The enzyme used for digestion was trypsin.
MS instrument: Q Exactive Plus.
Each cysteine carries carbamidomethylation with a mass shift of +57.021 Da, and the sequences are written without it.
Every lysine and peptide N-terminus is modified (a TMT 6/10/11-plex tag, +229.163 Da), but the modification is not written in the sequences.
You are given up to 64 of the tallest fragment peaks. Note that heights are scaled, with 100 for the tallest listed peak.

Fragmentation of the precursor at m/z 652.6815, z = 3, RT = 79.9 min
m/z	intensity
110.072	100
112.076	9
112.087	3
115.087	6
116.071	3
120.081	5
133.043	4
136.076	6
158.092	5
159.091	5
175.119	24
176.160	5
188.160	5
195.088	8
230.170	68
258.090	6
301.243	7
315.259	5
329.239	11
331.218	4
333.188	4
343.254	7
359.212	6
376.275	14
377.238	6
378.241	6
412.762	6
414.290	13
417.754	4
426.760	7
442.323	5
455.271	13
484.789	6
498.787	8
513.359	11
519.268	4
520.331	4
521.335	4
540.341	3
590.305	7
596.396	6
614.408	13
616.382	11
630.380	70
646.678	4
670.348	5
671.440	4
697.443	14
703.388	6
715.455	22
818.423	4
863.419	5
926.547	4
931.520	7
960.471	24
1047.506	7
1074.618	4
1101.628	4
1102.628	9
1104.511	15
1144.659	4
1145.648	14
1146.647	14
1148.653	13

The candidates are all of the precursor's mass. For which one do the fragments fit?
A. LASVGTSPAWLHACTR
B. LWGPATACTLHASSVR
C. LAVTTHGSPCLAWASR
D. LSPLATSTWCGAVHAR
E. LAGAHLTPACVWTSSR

LAVTTHGSPCLAWASR (C). Matched b and y ions stand at 3 for A, 3 for B, 16 for C, 2 for D and 3 for E.

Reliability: 99%
Explained peaks: y1 175.12; y3 333.19; y4 519.27; y5 590.31; y6 703.39; y7 863.42; y8 960.47; y9 1047.51; b1 343.25; b2 414.29; b3 513.36; b4 614.41; b5 715.46; b6(2+) 426.76; b7(2+) 455.27; b8(2+) 498.79; y1-NH3 158.09; b4-H2O 596.40; b5-H2O 697.44; b6-H2O(2+) 417.75; a1 315.26; p-H2O(3+) 646.68; int(HG) 195.09; int(PC) 258.09; Imm-H 110.07; Imm-R-NH3 112.09; Imm-C(cam) 133.04; Imm-W 159.09; intact tag 230.17